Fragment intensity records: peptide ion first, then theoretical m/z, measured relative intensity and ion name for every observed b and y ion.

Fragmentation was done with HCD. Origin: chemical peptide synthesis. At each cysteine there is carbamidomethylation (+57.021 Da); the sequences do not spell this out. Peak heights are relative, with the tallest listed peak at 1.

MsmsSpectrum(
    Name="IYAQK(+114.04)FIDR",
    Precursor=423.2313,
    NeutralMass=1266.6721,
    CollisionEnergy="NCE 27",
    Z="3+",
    mzs=np.array([175.119, 275.653, 277.155, 290.146, 348.192, 359.698, 396.722, 403.230, 460.751, 476.250, 496.270, 550.298, 577.801, 718.388, 792.436, 865.457, 920.495, 991.532]),
    intensities=np.array([0.29, 0.02, 0.29, 0.37, 0.07, 0.01, 0.18, 0.69, 0.16, 0.04, 0.48, 1.00, 0.38, 0.02, 0.47, 0.02, 0.14, 0.06]),
    assignment=["y1", "y4 2+", "b2", "y2", "b3", "b5 2+", "y5 2+", "y3", "y6 2+", "b4", "y7 2+", "y4", "y8 2+", "b5", "y5", "b6", "y6", "y7"]
)

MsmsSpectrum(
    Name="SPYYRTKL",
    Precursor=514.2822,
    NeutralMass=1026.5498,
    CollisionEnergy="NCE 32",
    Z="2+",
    mzs=np.array([132.102, 185.092, 260.197, 348.155, 361.245, 422.240, 448.735, 470.766, 517.346, 667.320, 680.409, 768.367, 843.472, 896.462, 940.525]),
    intensities=np.array([0.04, 0.25, 0.05, 0.06, 0.02, 0.12, 0.08, 0.78, 0.12, 0.03, 0.57, 0.03, 1.00, 0.06, 0.11]),
    assignment=["y1", "b2", "y2", "b3", "y3", "y6 2+", "b7 2+", "y7 2+", "y4", "b5", "y5", "b6", "y6", "b7", "y7"]
)

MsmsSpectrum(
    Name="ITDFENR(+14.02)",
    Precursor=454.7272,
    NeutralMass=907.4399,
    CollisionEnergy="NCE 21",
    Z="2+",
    mzs=np.array([189.135, 215.139, 303.178, 330.166, 347.661, 398.185, 432.220, 477.234, 579.289, 694.315, 795.363]),
    intensities=np.array([0.01, 0.43, 0.04, 0.06, 0.02, 0.10, 0.10, 0.01, 0.21, 1.00, 0.56]),
    assignment=["y1", "b2", "y2", "b3", "y5 2+", "y6 2+", "y3", "b4", "y4", "y5", "y6"]
)

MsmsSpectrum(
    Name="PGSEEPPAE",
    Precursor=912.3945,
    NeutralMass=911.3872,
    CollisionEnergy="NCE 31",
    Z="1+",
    mzs=np.array([155.081, 242.114, 316.150, 371.156, 413.203, 500.199, 597.251, 765.341]),
    intensities=np.array([0.02, 0.03, 0.16, 0.05, 1.00, 0.08, 0.07, 0.03]),
    assignment=["b2", "b3", "y3", "b4", "y4", "b5", "b6", "b8"]
)

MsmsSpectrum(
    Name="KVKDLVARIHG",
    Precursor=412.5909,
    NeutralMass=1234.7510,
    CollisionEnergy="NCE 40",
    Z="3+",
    mzs=np.array([213.098, 228.171, 326.182, 326.698, 383.240, 455.795, 471.293, 482.283, 504.801, 553.320, 652.389, 765.473, 880.500]),
    intensities=np.array([0.93, 0.21, 0.21, 0.07, 0.04, 0.14, 0.04, 0.14, 0.11, 1.00, 0.57, 0.54, 0.75]),
    assignment=["y2", "b2", "y3", "y6 2+", "y7 2+", "b8 2+", "b4", "y4", "y9 2+", "y5", "y6", "y7", "y8"]
)